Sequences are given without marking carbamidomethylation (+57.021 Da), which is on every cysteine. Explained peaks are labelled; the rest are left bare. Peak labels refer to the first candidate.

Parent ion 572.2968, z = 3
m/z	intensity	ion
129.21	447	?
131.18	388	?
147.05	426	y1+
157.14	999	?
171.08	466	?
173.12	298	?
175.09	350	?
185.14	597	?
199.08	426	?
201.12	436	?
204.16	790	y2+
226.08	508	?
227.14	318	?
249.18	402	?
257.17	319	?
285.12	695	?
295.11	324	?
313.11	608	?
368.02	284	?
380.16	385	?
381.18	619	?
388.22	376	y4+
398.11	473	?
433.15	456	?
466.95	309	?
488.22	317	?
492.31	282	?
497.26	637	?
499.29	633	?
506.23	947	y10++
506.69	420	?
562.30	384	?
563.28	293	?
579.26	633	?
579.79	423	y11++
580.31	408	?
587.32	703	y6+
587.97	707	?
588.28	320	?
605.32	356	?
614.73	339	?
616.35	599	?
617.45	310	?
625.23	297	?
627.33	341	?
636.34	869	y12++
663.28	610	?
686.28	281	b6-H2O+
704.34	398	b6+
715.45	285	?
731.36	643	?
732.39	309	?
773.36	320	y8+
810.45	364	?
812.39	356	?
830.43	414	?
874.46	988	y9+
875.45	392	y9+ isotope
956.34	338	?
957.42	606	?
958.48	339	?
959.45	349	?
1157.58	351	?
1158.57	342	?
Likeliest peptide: ENSIIFHTDAAQAIGK
Est. probability: 99%
Formula: C75H119N21O25 | Monoisotopic mass: 1713.8686 Da | Error: -0.0 ppm | Explained intensity: 23% | Backbone bonds with an ion: 9 of 15 | Source protein: Cysteine desulfurase IscS (iscS, Q10XG6) | Position in protein: 171-186 | Species: Trichodesmium erythraeum

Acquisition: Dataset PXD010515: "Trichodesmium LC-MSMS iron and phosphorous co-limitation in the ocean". This one is from Trichodesmium erythraeum IMS101. Proteins were proteolysed with trypsin. MS/MS acquired on Orbitrap Fusion. Fragments were measured at unit resolution, so match them within 0.5 m/z.